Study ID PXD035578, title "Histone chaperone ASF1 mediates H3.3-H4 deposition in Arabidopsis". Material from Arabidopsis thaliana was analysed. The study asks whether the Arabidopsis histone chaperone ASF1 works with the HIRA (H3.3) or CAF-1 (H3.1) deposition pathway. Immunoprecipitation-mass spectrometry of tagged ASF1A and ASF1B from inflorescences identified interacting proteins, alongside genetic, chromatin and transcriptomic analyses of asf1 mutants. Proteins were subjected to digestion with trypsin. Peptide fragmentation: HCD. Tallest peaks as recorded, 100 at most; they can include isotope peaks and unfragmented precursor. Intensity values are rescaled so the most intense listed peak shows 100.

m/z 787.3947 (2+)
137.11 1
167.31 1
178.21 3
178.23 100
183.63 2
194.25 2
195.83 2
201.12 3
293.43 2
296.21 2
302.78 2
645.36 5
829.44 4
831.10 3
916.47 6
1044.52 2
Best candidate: ISSQNGASPSPSLNSK
Assignment confidence: 90%
Molecular formula: C64H108N20O26; Error: +0.3 ppm; Bond coverage: 5 of 15; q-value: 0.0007; Observed mass: 1572.775 Da; Stretches of unproven order: I1-S2, S3-N5, G6-A7, P9-S10, P11-K16
Assignments: 645.36 (y6); 829.44 (y8); 916.47 (y9); 1044.52 (y11); 201.12 (b2)